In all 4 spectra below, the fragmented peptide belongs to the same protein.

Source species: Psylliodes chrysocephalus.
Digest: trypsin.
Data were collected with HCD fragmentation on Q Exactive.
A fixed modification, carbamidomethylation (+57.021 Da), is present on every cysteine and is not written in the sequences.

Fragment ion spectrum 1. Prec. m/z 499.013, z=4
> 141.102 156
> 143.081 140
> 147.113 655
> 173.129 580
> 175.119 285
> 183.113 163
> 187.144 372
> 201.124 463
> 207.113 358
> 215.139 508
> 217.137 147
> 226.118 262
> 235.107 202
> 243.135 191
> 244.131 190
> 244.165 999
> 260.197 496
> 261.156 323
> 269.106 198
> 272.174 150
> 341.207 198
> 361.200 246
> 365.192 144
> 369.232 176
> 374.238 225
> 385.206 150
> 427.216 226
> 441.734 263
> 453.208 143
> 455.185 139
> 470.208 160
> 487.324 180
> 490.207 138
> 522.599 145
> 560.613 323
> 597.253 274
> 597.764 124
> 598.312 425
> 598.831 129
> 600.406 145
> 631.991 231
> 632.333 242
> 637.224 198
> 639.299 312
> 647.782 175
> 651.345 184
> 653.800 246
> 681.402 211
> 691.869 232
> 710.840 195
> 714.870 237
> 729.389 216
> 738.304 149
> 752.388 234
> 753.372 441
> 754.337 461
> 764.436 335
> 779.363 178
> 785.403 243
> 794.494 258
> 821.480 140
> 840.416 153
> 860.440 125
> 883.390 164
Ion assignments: 147.113 y1, 261.156 y2, 374.238 y3, 487.324 y4, 244.165 y4++, 600.406 y5, 369.232 y6++, 794.494 y7, 714.870 y14++, 522.599 y15+++, 840.416 y17++, 560.613 y17+++, 598.312 y18+++, 631.991 y19+++, 201.124 b2, 427.216 b10++, 244.131 y2-NH3, 183.113 b2-H2O, 173.129 a2, 365.192 internal LGGH
Call: VTLGGHSSGGSCVGHIILNK
Reliability: 99%

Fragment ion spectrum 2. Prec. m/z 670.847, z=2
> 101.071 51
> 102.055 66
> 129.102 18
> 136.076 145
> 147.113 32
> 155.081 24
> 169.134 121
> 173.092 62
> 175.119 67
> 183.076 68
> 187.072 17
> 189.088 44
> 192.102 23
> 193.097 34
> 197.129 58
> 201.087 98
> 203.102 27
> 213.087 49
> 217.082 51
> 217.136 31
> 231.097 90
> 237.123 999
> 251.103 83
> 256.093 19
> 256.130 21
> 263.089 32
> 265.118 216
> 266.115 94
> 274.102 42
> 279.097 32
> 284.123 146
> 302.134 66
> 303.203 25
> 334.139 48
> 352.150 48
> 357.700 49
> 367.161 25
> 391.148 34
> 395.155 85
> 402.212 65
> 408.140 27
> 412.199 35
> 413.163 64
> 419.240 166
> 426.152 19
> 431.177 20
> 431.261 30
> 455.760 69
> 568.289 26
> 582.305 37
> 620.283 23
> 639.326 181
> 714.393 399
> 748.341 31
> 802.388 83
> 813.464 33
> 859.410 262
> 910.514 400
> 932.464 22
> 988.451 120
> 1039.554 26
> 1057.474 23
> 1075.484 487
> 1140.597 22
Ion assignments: 147.113 y1, 303.203 y3, 431.261 y4, 714.393 y6, 357.700 y6++, 813.464 y7, 910.514 y8, 455.760 y8++, 1039.554 y9, 1140.597 y10, 201.087 b2, 302.134 b3, 431.177 b4, 129.102 y1-H2O, 183.076 b2-H2O, 284.123 b3-H2O, 413.163 b4-H2O, 102.055 a1, 173.092 a2, 412.199 internal PWQ, 568.289 internal PWQGV, 101.071 Q immonium
Call: EATEPVPWQGVK
Reliability: 99%
Further peaks fit a co-eluting peptide: TYSEGYGYPFR, charge 2, m/z 670.30; its peaks: 175.119 y1, 265.118 b2, 352.150 b3, 419.240 y3, 582.305 y4, 639.326 y5, 802.388 y6, 859.410 y7, 988.451 y8, 1075.484 y9

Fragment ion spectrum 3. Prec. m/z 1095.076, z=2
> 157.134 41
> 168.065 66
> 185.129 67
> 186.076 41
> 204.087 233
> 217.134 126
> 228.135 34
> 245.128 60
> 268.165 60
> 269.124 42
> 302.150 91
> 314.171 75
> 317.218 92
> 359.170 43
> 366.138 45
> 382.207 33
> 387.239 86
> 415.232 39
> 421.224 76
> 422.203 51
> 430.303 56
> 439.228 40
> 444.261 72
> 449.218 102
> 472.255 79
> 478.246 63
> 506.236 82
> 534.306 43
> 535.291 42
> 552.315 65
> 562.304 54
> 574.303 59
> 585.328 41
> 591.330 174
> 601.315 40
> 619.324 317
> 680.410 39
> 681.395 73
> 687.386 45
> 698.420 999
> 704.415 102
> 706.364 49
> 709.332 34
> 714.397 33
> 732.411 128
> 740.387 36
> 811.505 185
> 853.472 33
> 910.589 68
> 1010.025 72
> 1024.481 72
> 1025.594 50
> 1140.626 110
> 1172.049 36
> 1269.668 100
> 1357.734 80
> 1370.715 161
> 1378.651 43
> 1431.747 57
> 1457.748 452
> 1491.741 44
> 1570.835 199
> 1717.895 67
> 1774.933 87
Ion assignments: 317.218 y3, 430.303 y4, 698.420 y7, 811.505 y8, 1025.594 y10, 1140.626 y11, 1269.668 y12, 1370.715 y13, 1457.748 y14, 1570.835 y15, 1717.895 y16, 1774.933 y17, 1010.025 y19++, 268.165 b3, 415.232 b4, 472.255 b5, 619.324 b6, 732.411 b7, 1378.651 b13, 1491.741 b14, 681.395 y7-NH3, 562.304 y11-NH3++, 601.315 b6-H2O, 714.397 b7-H2O, 387.239 a4, 444.261 a5, 591.330 a6, 704.415 a7, 217.134 internal PF-CO, 228.135 internal NL, 245.128 internal PF, 269.124 internal PGN, 302.150 internal GPF, 359.170 internal GPFG, 382.207 internal LPGN, 439.228 internal PGNLG, 449.218 internal PFGF, 552.315 internal PGNLGI
Call: LGPFGFISTEDDVLPGNLGIK
Reliability: 99%

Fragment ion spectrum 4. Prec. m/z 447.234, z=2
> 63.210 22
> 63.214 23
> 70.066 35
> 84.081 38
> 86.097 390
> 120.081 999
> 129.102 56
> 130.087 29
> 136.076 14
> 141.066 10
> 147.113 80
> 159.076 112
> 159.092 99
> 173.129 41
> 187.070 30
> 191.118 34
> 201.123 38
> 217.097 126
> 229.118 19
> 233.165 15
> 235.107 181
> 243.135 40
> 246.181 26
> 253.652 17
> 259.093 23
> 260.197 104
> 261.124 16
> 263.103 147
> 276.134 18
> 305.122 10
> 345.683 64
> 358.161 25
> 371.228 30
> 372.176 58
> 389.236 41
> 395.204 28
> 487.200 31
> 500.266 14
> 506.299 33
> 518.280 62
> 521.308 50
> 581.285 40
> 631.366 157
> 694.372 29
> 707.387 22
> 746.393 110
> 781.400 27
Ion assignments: 147.113 y1, 260.197 y2, 389.236 y3, 518.280 y4, 631.366 y5, 746.393 y6, 263.103 b2, 129.102 y1-H2O, 130.087 y1-NH3, 371.228 y3-H2O, 500.266 y4-H2O, 235.107 a2, 201.123 internal DL-CO, 229.118 internal DL, 243.135 internal LE, 259.093 internal EE, 358.161 internal DLE, 372.176 internal LEE, 487.200 internal DLEE, 84.081 K-NH3 immonium, 86.097 L/I immonium, 120.081 F immonium
Call: FDLEELK
Reliability: 99%

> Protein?
Carboxylic ester hydrolase (PSYICH_LOCUS5101, A0A9P0GAY5).

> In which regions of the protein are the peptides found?
EATEPVPWQGVK (71-82), LGPFGFISTEDDVLPGNLGIK (163-183), VTLGGHSSGGSCVGHIILNK (206-225), FDLEELK (353-359).

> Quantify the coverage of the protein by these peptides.
60 of the 551 residues, or 11%.